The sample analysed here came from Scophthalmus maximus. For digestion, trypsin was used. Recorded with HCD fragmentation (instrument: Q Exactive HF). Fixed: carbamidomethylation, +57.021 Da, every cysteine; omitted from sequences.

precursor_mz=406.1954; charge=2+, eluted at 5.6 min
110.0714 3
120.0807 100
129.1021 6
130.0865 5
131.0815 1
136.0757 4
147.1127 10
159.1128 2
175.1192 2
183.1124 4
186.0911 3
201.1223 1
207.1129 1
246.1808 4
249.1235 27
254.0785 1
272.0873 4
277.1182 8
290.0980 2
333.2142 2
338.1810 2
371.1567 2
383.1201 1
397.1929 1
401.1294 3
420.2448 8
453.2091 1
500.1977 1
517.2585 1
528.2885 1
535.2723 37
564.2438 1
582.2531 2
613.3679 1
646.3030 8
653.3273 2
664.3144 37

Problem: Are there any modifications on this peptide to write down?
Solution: The answer is no.

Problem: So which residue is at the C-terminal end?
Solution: That is lysine (K).

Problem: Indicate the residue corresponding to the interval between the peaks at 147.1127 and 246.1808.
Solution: Measured gap 99.0681 versus residue mass 99.0684: a match to valine (V).

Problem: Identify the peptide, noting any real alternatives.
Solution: FEDSSVK (prob. 99%)

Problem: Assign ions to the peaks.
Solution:
120.0807,imm. F
129.1021,y1-H2O
130.0865,y1-NH3
147.1127,y1
246.1808,y2
249.1235,a2
272.0873,int DSS-H2O
277.1182,b2
290.0980,int DSS
333.2142,y3
397.1929,precursor-H2O++
420.2448,y4
517.2585,y5-H2O
535.2723,y5
646.3030,y6-H2O
664.3144,y6

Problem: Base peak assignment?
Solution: m/z 120.0807 is identified as imm. F, representing the immonium ion of phenylalanine.

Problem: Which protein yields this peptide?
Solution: Protein disulfide-isomerase (SMAX5B_005084, A0A2U9BVT4), residues 204 to 210 (shared; other genes: 1).

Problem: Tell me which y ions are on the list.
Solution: y1, y2, y3, y4, y5 and y6.